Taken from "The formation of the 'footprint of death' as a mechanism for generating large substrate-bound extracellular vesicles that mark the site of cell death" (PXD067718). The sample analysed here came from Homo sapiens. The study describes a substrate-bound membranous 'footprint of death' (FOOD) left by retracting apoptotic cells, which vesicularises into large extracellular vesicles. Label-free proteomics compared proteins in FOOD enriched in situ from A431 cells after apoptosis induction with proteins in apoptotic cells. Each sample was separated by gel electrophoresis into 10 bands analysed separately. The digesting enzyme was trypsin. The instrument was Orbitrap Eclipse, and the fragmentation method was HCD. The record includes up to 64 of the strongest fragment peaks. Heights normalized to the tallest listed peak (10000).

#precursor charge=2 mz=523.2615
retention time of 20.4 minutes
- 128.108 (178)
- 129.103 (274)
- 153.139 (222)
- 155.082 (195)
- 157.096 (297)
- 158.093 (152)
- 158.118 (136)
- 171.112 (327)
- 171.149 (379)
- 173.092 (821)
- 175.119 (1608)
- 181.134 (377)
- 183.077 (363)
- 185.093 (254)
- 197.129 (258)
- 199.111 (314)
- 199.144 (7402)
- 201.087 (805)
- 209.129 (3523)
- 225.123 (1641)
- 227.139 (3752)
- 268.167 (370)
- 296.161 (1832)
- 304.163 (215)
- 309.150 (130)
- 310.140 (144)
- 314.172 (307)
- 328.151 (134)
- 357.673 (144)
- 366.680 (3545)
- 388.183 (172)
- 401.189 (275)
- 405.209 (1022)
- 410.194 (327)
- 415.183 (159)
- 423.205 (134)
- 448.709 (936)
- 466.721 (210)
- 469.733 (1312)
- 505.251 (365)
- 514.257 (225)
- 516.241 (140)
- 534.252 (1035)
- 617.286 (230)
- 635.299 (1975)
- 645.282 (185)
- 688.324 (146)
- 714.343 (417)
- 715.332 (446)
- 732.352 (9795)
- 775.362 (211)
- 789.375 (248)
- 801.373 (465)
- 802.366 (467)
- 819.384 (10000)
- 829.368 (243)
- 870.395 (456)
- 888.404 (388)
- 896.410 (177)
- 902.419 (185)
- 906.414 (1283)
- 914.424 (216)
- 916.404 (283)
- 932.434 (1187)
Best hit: [Delta:H(2)C(2)]-ISSPTETER (favoured, 70%)
Neutral mass: 1044.508 Da
Annotation: 175.119 y1, 304.163 y2, 405.209 y3, 534.252 y4, 635.299 y5, 732.352 y6, 366.680 y6^2, 819.384 y7, 410.194 y7^2, 906.414 y8, 227.139 b2, 314.172 b3, 158.093 y1-NH3, 388.183 y3-NH3, 516.241 y4-H2O, 617.286 y5-H2O, 309.150 y5-H2O^2, 714.343 y6-H2O, 715.332 y6-NH3, 357.673 y6-H2O^2, 801.373 y7-H2O, 401.189 y7-H2O^2, 888.404 y8-H2O, 209.129 b2-H2O, 296.161 b3-H2O, 199.144 a2, 514.257 precursor-H2O^2, 157.096 SP-CO internal, 185.093 SP internal, 310.140 PTE-H2O internal, 328.151 PTE internal, 415.183 SPTE internal